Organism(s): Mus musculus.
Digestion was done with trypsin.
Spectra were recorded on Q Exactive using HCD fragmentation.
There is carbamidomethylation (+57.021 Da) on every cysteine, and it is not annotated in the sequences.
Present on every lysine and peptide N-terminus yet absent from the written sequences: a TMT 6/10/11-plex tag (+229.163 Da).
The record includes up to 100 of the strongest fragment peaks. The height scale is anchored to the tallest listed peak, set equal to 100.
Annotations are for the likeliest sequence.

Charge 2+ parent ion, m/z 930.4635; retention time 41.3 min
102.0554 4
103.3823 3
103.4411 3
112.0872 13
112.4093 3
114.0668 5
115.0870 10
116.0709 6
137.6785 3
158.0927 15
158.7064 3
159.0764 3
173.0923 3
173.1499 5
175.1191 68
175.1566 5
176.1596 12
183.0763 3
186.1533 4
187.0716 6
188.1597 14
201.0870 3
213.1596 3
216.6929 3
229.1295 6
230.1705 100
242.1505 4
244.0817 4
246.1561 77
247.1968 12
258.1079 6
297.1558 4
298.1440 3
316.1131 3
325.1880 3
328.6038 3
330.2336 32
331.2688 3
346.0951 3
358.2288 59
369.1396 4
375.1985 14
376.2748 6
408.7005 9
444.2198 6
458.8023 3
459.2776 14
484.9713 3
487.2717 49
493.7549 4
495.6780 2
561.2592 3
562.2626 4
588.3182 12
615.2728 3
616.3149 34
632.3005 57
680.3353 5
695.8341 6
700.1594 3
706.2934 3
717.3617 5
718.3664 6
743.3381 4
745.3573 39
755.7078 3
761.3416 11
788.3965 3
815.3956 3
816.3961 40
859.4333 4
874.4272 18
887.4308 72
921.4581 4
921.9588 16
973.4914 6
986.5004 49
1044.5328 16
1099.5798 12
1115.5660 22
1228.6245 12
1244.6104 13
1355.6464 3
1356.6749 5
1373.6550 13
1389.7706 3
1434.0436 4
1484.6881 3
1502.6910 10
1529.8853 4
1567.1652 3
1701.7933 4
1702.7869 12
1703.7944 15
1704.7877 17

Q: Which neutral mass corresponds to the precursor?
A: First m/z − 1.00728, then × 2: 1858.912 Da.

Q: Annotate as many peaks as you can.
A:
- 102.0554: imm(E)
- 112.0872: imm(R-NH3)
- 158.0927: y1-NH3
- 159.0764: int. GE-CO
- 173.0923: int. EA-CO
- 175.1191: y1
- 183.0763: int. EA-H2O
- 187.0716: int. GE
- 201.0870: int. EA
- 213.1596: int. VL
- 229.1295: y2-NH3
- 230.1705: intact tag
- 242.1505: int. AAV
- 246.1561: y2
- 258.1079: int. EAG
- 316.1131: int. GEE
- 330.2336: a1
- 358.2288: b1
- 375.1985: y3
- 459.2776: a2
- 487.2717: b2
- 561.2592: y5
- 588.3182: a3
- 615.2728: y6-NH3
- 616.3149: b3
- 632.3005: y6
- 717.3617: a4
- 743.3381: y7-H2O
- 745.3573: b4
- 761.3416: y7
- 788.3965: a5
- 816.3961: b5
- 859.4333: a6
- 874.4272: y8
- 887.4308: b6
- 921.4581: parent-H2O++
- 973.4914: y9
- 986.5004: b7
- 1044.5328: y10
- 1099.5798: b8
- 1115.5660: y11
- 1228.6245: b9
- 1244.6104: y12
- 1355.6464: y13-H2O
- 1356.6749: b11
- 1373.6550: y13
- 1484.6881: y14-H2O
- 1502.6910: y14

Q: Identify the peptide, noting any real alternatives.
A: QEEEAAVLEAGEEAR - very strong

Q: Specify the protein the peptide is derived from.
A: Myosin-14 (Myh14, Q6URW6), residues 1401 to 1415.